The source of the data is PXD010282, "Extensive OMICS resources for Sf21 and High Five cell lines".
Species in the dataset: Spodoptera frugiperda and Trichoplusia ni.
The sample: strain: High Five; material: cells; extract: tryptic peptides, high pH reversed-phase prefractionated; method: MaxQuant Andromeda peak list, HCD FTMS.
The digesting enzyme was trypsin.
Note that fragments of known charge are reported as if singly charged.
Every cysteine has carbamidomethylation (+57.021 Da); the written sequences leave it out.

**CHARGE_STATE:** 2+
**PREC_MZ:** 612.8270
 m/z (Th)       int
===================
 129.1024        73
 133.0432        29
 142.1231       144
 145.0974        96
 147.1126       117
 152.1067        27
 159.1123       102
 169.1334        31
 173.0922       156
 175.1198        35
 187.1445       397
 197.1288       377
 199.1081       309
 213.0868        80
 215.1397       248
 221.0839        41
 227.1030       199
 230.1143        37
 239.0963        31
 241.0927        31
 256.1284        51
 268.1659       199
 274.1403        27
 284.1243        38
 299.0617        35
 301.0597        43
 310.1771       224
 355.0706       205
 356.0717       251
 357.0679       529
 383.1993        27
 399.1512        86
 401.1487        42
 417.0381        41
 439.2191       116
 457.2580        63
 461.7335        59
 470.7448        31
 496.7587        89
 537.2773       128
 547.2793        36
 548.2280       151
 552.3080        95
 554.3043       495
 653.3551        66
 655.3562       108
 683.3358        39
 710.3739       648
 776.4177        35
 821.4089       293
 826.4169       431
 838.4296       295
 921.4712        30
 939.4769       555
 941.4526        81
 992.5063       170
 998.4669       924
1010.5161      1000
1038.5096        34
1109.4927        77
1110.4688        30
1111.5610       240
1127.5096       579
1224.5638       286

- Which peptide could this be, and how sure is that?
  LTATQGTLEYK
Probability: 0.99

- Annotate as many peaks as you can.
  {"129.10": "y1-H2O", "145.10": "internal TA-CO", "147.11": "y1", "173.09": "internal TA", "187.14": "a2", "197.13": "b2-H2O", "215.14": "b2", "230.11": "internal TQ", "256.13": "internal TAT-H2O", "268.17": "b3-H2O", "274.14": "internal TAT", "310.18": "y2", "439.22": "y3", "461.73": "y8-NH3++", "496.76": "y9-H2O++", "547.28": "y10-H2O++", "552.31": "y4", "653.36": "y5", "710.37": "y6", "821.41": "y7-NH3", "838.43": "y7", "921.47": "y8-H2O", "939.48": "y8", "992.51": "y9-H2O", "1010.52": "y9", "1111.56": "y10"}

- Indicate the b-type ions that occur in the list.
  b2.